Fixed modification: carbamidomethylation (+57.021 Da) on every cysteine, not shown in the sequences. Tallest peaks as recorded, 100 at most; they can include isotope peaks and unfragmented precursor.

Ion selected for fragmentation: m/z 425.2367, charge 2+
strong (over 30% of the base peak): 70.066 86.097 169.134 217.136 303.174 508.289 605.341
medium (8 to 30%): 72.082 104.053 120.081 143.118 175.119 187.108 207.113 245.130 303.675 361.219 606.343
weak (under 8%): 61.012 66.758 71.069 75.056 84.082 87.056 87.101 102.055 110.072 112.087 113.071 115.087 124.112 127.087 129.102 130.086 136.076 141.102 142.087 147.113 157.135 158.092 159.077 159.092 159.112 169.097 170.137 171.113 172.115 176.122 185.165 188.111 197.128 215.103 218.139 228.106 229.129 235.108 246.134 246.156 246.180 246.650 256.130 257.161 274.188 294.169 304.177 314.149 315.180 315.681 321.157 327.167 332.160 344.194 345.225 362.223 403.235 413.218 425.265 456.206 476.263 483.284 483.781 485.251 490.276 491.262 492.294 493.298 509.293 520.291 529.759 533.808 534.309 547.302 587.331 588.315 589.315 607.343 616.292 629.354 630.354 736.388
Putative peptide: LMPFSVR
Certainty: 99%
Modified residues: none
Chemical formula: C39H64N10O9S
Intensity explained: 73%
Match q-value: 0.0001
Protein's organism: Myxococcus xanthus
Order not shown by the fragments: none
Matched peaks:
  175.119 y1
  274.188 y2
  361.219 y3
  508.289 y4
  605.341 y5
  303.174 y5 2+
  736.388 y6
  245.130 b2
  158.092 y1-NH3
  257.161 y2-NH3
  344.194 y3-NH3
  490.276 y4-H2O
  491.262 y4-NH3
  587.331 y5-H2O
  588.315 y5-NH3
  294.169 y5-H2O 2+
  217.136 a2
  159.112 int. SV-CO
  169.097 int. SV-H2O
  187.108 int. SV
  207.113 int. FS-CO
  235.108 int. FS
  314.149 int. PFS-H2O
  332.160 int. PFS
  70.066 P immonium
  72.082 V immonium
  86.097 L/I immonium
  104.053 M immonium
  112.087 R-NH3 immonium
  120.081 F immonium
  71.069 P immonium iso1
  87.101 L/I immonium iso1
  176.122 y1 iso1
  188.111 int. SV iso1
  218.139 a2 iso1
  246.134 b2 iso1
  303.675 y5 2+ iso1
  304.177 y5 2+ iso2
  362.223 y3 iso1
  509.293 y4 iso1
  589.315 y5-NH3 iso1
  606.343 y5 iso1
  607.343 y5 iso2

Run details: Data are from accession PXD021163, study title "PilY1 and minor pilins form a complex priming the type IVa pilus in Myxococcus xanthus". The sample comes from Myxococcus xanthus DK 1622. Recorded for this sample: strain: DK1622 derivative. For digestion, trypsin was used. The mass spectrometer used for acquisition was Q Exactive.